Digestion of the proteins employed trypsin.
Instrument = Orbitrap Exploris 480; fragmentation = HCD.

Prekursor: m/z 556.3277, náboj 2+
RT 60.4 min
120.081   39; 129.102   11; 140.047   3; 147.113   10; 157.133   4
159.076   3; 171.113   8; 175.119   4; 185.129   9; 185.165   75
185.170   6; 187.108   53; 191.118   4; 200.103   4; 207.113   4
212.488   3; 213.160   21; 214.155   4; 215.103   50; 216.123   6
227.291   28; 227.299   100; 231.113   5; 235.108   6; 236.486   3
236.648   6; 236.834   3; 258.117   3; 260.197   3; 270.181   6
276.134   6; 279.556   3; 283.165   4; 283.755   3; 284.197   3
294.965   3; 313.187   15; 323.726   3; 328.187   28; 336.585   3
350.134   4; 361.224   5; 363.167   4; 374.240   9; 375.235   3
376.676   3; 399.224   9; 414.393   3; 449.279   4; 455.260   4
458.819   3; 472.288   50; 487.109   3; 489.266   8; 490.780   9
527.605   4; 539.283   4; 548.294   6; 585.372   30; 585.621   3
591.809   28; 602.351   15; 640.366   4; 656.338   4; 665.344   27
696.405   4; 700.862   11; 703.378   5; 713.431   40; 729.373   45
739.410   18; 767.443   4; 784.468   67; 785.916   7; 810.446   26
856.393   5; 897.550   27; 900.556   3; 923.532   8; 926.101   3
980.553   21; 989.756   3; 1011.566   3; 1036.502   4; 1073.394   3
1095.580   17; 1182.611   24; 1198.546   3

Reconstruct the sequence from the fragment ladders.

Given a precursor m/z of 556.3277 and a charge of 2+, the neutral mass equals 1110.641 Da.

y ladder, starting at 19.018 for water plus a proton, read from the C-terminus:
y1 175.119: +156.101 = R
y3 375.235: +200.116 = tentatively L/I + S, or T + V, order unknown
y4 472.288: +97.053 = P
y5 585.372: +113.084 = L/I
y6 713.431: +128.059 = Q
y7 784.468: +71.037 = A
y8 897.550: +113.082 = L/I
MH+ - last y ion: 214.10 = tentatively D + V, order unknown

For the b series, read from the N-terminus and start from a proton (1.007):
b2 215.103: +214.096 = tentatively D + V, order unknown
b3 328.187: +113.084 = L/I
b4 399.224: +71.037 = A
b6 640.366: +241.142 = tentatively L/I + Q, order unknown

These singly charged ions give only part of the sequence: [214.096]LAQLP[200.116]R. L = Leu or Ile.

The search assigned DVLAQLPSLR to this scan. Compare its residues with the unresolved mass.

Gap 214.096 -> DV (214.095)
Gap 200.116 -> SL (200.116)
Whole peptide: calculated 1110.640 Da, measured 1110.641.

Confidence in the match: high, 99%
Fragment matches:
ion	m/z
y1 +R	175.119
y3 +SL	375.235
y4 +P	472.288
y5 +L	585.372
y6 +Q	713.431
y7 +A	784.468
y8 +L	897.550
y8^2	449.279
b2 +DV	215.103
b3 +L	328.187
b4 +A	399.224
b6 +QL	640.366
y4-NH3	455.260
y6-NH3	696.405
y7-NH3	767.443
a2	187.108
internal-VLA	284.197
internal-LAQ	313.187